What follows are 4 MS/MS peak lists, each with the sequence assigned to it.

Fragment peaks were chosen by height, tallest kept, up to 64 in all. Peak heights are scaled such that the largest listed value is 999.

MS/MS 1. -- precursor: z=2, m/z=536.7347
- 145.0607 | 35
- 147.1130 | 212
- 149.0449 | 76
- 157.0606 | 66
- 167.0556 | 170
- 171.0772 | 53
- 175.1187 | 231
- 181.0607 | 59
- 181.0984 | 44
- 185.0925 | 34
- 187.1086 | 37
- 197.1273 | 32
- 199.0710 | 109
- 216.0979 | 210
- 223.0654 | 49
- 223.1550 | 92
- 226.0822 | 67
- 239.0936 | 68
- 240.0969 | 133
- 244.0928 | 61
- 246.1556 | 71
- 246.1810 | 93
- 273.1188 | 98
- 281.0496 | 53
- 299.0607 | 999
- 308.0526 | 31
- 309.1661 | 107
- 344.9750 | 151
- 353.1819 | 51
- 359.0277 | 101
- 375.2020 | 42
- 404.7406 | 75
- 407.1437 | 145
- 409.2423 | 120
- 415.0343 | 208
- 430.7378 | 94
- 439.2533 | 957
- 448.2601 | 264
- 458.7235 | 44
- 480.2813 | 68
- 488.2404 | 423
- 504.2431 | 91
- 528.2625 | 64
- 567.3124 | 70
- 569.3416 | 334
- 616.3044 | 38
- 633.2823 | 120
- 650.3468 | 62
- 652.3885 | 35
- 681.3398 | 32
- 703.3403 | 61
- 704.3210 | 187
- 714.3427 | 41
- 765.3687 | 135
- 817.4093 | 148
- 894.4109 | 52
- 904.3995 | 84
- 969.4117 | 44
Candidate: NEDM(+15.99)SAYVK (prob. 90%)
Chemical formula: C44H69N11O18S
Backbone bonds with an ion: 7 of 8
Observed mass: 1071.455 Da
Order taken from the database: N1-E2
Ions assigned:
- 145.0607 | 35 (?)
- 147.1130 | 212 (y1)
- 149.0449 | 76 (?)
- 157.0606 | 66 (?)
- 167.0556 | 170 (?)
- 171.0772 | 53 (?)
- 175.1187 | 231 (?)
- 181.0607 | 59 (?)
- 181.0984 | 44 (?)
- 185.0925 | 34 (?)
- 187.1086 | 37 (?)
- 197.1273 | 32 (?)
- 199.0710 | 109 (?)
- 216.0979 | 210 (a2)
- 223.0654 | 49 (?)
- 223.1550 | 92 (?)
- 226.0822 | 67 (b2-H2O)
- 239.0936 | 68 (?)
- 240.0969 | 133 (?)
- 244.0928 | 61 (b2)
- 246.1556 | 71 (?)
- 246.1810 | 93 (y2)
- 273.1188 | 98 (?)
- 281.0496 | 53 (?)
- 299.0607 | 999 (?)
- 308.0526 | 31 (?)
- 309.1661 | 107 (?)
- 344.9750 | 151 (?)
- 353.1819 | 51 (?)
- 359.0277 | 101 (?)
- 375.2020 | 42 (?)
- 404.7406 | 75 (?)
- 407.1437 | 145 (?)
- 409.2423 | 120 (y3)
- 415.0343 | 208 (?)
- 430.7378 | 94 (?)
- 439.2533 | 957 (?)
- 448.2601 | 264 (?)
- 458.7235 | 44 (?)
- 480.2813 | 68 (y4)
- 488.2404 | 423 (?)
- 504.2431 | 91 (?)
- 528.2625 | 64 (?)
- 567.3124 | 70 (y5)
- 569.3416 | 334 (?)
- 616.3044 | 38 (?)
- 633.2823 | 120 (?)
- 650.3468 | 62 (y6-CH4SO)
- 652.3885 | 35 (?)
- 681.3398 | 32 (?)
- 703.3403 | 61 (?)
- 704.3210 | 187 (?)
- 714.3427 | 41 (y6)
- 765.3687 | 135 (?)
- 817.4093 | 148 (?)
- 894.4109 | 52 (?)
- 904.3995 | 84 (?)
- 969.4117 | 44 (?)

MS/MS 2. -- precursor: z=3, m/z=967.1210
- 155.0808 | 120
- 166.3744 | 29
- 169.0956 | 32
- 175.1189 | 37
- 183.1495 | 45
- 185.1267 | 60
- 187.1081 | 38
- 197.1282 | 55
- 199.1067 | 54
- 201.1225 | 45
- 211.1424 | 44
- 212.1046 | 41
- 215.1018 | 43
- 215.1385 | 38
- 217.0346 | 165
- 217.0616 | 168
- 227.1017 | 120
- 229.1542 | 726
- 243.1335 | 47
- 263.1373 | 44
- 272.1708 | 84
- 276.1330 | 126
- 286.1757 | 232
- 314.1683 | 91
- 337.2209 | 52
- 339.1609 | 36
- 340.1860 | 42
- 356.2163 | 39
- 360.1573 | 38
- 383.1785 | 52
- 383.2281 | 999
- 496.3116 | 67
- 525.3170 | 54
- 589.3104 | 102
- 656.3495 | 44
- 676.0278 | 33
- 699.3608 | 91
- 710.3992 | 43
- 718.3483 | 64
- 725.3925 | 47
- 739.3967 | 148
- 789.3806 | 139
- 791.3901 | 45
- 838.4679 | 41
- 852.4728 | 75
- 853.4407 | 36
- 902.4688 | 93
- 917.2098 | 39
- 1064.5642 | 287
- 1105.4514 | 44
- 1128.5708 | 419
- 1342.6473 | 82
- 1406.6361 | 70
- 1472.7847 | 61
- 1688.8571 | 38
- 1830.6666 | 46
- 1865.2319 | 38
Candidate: DSEM(+15.99)GQQSLLFQIDYPEIAEGIM(+15.99)PR (prob. 90%)
Chemical formula: C125H195N31O44S2
Backbone bonds with an ion: 8 of 24
Observed mass: 2898.341 Da
Order taken from the database: D1-I13, D14-Y15, P16-E17, G21-M23
Ions assigned:
- 155.0808 | 120 (?)
- 166.3744 | 29 (?)
- 169.0956 | 32 (?)
- 175.1189 | 37 (y1)
- 183.1495 | 45 (?)
- 185.1267 | 60 (?)
- 187.1081 | 38 (?)
- 197.1282 | 55 (?)
- 199.1067 | 54 (?)
- 201.1225 | 45 (?)
- 211.1424 | 44 (?)
- 212.1046 | 41 (?)
- 215.1018 | 43 (?)
- 215.1385 | 38 (?)
- 217.0346 | 165 (?)
- 217.0616 | 168 (?)
- 227.1017 | 120 (?)
- 229.1542 | 726 (?)
- 243.1335 | 47 (?)
- 263.1373 | 44 (?)
- 272.1708 | 84 (y2)
- 276.1330 | 126 (?)
- 286.1757 | 232 (?)
- 314.1683 | 91 (?)
- 337.2209 | 52 (?)
- 339.1609 | 36 (?)
- 340.1860 | 42 (?)
- 356.2163 | 39 (?)
- 360.1573 | 38 (?)
- 383.1785 | 52 (?)
- 383.2281 | 999 (?)
- 496.3116 | 67 (?)
- 525.3170 | 54 (?)
- 589.3104 | 102 (y5)
- 656.3495 | 44 (?)
- 676.0278 | 33 (?)
- 699.3608 | 91 (?)
- 710.3992 | 43 (?)
- 718.3483 | 64 (y6)
- 725.3925 | 47 (y7-CH4SO)
- 739.3967 | 148 (?)
- 789.3806 | 139 (y7)
- 791.3901 | 45 (?)
- 838.4679 | 41 (y8-CH4SO)
- 852.4728 | 75 (?)
- 853.4407 | 36 (?)
- 902.4688 | 93 (y8)
- 917.2098 | 39 (?)
- 1064.5642 | 287 (y10-CH4SO)
- 1105.4514 | 44 (?)
- 1128.5708 | 419 (y10)
- 1342.6473 | 82 (y12-CH4SO)
- 1406.6361 | 70 (y12)
- 1472.7847 | 61 (?)
- 1688.8571 | 38 (?)
- 1830.6666 | 46 (?)
- 1865.2319 | 38 (?)

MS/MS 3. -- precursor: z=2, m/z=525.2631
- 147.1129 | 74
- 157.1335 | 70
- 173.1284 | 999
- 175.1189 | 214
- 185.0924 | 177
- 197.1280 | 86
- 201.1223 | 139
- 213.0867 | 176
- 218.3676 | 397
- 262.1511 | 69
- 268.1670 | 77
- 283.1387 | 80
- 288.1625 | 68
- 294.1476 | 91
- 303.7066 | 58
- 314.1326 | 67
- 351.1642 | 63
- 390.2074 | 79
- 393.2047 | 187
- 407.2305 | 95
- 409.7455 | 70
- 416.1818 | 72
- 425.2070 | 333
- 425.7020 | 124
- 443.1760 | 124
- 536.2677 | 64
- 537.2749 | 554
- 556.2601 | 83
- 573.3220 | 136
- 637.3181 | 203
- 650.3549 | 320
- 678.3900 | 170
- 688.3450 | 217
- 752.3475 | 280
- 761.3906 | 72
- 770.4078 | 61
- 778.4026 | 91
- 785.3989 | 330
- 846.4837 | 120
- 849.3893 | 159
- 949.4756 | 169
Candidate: SLPDTELM(+15.99)K (prob. 99%)
Chemical formula: C44H76N10O17S
Backbone bonds with an ion: 7 of 8
Observed mass: 1048.512 Da
Order taken from the database: S1-L2
Ions assigned:
- 147.1129 | 74 (y1)
- 157.1335 | 70 (?)
- 173.1284 | 999 (a2)
- 175.1189 | 214 (?)
- 185.0924 | 177 (?)
- 197.1280 | 86 (?)
- 201.1223 | 139 (b2)
- 213.0867 | 176 (?)
- 218.3676 | 397 (?)
- 262.1511 | 69 (?)
- 268.1670 | 77 (?)
- 283.1387 | 80 (?)
- 288.1625 | 68 (?)
- 294.1476 | 91 (y2)
- 303.7066 | 58 (?)
- 314.1326 | 67 (int(PDT))
- 351.1642 | 63 (?)
- 390.2074 | 79 (y3-NH3)
- 393.2047 | 187 (y7-CH4SO 2+)
- 407.2305 | 95 (y3)
- 409.7455 | 70 (?)
- 416.1818 | 72 (?)
- 425.2070 | 333 (y7 2+)
- 425.7020 | 124 (?)
- 443.1760 | 124 (int(PDTE))
- 536.2677 | 64 (y4)
- 537.2749 | 554 (?)
- 556.2601 | 83 (int(PDTEL))
- 573.3220 | 136 (y5-CH4SO)
- 637.3181 | 203 (y5)
- 650.3549 | 320 (?)
- 678.3900 | 170 (?)
- 688.3450 | 217 (y6-CH4SO)
- 752.3475 | 280 (y6)
- 761.3906 | 72 (?)
- 770.4078 | 61 (?)
- 778.4026 | 91 (?)
- 785.3989 | 330 (y7-CH4SO)
- 846.4837 | 120 (?)
- 849.3893 | 159 (y7)
- 949.4756 | 169 (?)

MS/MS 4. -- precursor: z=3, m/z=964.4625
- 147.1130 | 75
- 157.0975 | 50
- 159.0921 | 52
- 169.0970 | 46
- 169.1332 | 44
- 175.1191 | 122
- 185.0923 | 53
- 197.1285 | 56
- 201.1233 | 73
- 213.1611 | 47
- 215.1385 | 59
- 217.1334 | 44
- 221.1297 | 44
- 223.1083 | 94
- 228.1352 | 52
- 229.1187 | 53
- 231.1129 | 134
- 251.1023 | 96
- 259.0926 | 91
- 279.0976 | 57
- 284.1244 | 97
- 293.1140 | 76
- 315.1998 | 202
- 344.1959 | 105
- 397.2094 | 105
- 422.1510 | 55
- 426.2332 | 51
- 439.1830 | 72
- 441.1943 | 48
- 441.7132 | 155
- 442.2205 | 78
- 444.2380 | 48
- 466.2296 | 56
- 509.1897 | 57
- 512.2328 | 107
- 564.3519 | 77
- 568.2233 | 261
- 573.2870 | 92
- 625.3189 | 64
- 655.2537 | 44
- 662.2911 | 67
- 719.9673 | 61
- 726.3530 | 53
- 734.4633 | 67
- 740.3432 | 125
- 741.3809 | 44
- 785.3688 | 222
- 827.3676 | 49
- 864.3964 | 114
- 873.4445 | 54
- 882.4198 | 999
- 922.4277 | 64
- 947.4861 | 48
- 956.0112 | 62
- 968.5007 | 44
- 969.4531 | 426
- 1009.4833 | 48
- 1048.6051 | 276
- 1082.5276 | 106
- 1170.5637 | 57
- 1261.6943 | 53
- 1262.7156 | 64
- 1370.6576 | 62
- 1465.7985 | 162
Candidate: FTLPGEIDIDSISYEELSPPDEEPAK (prob. 90%)
Chemical formula: C129H195N27O48
Backbone bonds with an ion: 9 of 25
Observed mass: 2890.366 Da
Order taken from the database: F1-D8, I9-E16, P20-D21, P24-A25
Ions assigned:
- 147.1130 | 75 (y1)
- 157.0975 | 50 (int(SP-CO))
- 159.0921 | 52 (?)
- 169.0970 | 46 (int(PA))
- 169.1332 | 44 (?)
- 175.1191 | 122 (?)
- 185.0923 | 53 (int(SP))
- 197.1285 | 56 (int(TL-H2O))
- 201.1233 | 73 (y2-NH3)
- 213.1611 | 47 (?)
- 215.1385 | 59 (int(TL))
- 217.1334 | 44 (?)
- 221.1297 | 44 (a2)
- 223.1083 | 94 (int(SY-CO))
- 228.1352 | 52 (?)
- 229.1187 | 53 (int(ID))
- 231.1129 | 134 (b2-H2O)
- 251.1023 | 96 (int(SY))
- 259.0926 | 91 (int(EE))
- 279.0976 | 57 (?)
- 284.1244 | 97 (int(PGE))
- 293.1140 | 76 (int(YE))
- 315.1998 | 202 (y3)
- 344.1959 | 105 (b3-H2O)
- 397.2094 | 105 (int(LPGE))
- 422.1510 | 55 (?)
- 426.2332 | 51 (y4-H2O)
- 439.1830 | 72 (int(PPDE))
- 441.1943 | 48 (?)
- 441.7132 | 155 (y8 2+)
- 442.2205 | 78 (?)
- 444.2380 | 48 (y4)
- 466.2296 | 56 (?)
- 509.1897 | 57 (int(SYEE))
- 512.2328 | 107 (int(PGEID))
- 564.3519 | 77 (?)
- 568.2233 | 261 (int(PPDEE))
- 573.2870 | 92 (y5)
- 625.3189 | 64 (int(PGEIDI))
- 655.2537 | 44 (?)
- 662.2911 | 67 (y12-NH3 2+)
- 719.9673 | 61 (?)
- 726.3530 | 53 (?)
- 734.4633 | 67 (?)
- 740.3432 | 125 (?)
- 741.3809 | 44 (?)
- 785.3688 | 222 (y7)
- 827.3676 | 49 (?)
- 864.3964 | 114 (y8-H2O)
- 873.4445 | 54 (b8)
- 882.4198 | 999 (y8)
- 922.4277 | 64 (?)
- 947.4861 | 48 (?)
- 956.0112 | 62 (?)
- 968.5007 | 44 (b9-H2O)
- 969.4531 | 426 (y9)
- 1009.4833 | 48 (?)
- 1048.6051 | 276 (?)
- 1082.5276 | 106 (y10)
- 1170.5637 | 57 (b11-H2O)
- 1261.6943 | 53 (?)
- 1262.7156 | 64 (?)
- 1370.6576 | 62 (?)
- 1465.7985 | 162 (?)

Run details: Source species: Homo sapiens. The study tests a T2A self-cleaving peptide and a non-cleavable mutant as matched controls for TurboID proximity labeling, so that the protein of interest is present in both experimental and control setups. It is applied to find interactors of the glucocorticoid receptor and the SARS-CoV-2 nucleocapsid and NSP7 proteins in doxycycline-inducible human cells. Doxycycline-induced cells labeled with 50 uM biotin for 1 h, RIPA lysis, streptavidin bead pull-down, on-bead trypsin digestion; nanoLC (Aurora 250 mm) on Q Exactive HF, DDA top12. The digesting enzyme was trypsin. Acquisition instrument: Q Exactive HF. Charge deconvolution was applied to those fragments whose charge was readable.